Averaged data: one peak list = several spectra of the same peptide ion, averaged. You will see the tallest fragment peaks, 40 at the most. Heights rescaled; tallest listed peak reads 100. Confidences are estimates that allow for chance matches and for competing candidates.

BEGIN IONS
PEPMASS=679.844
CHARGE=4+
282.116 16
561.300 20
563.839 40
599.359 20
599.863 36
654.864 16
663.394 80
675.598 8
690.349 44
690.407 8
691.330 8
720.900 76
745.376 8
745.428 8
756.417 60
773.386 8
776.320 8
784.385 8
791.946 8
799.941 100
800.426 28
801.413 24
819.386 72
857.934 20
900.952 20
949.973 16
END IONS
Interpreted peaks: b_5 = 561.300 | y_10 2+ = 563.839 | y_11 2+ = 599.359 | y_12-NH3 2+ = 654.864 | y_12 2+ = 663.394 | prec-NH3 4+ = 675.598 | b_6 = 690.349 | y_13 2+ = 720.900 | y_14 2+ = 756.417 | y_15 2+ = 799.941 | b_7 = 819.386 | y_17 2+ = 900.952
Sequence: AKFDVEEPSDSADQALLREQAAIGR
Chance of being right: 90%
Alternatives: none found
Formula: C115H186N34O42
Order taken from the database: A1-V5, S9-D10, L16-R25

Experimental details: Derived from Zea mays. Fragmentation used: CID.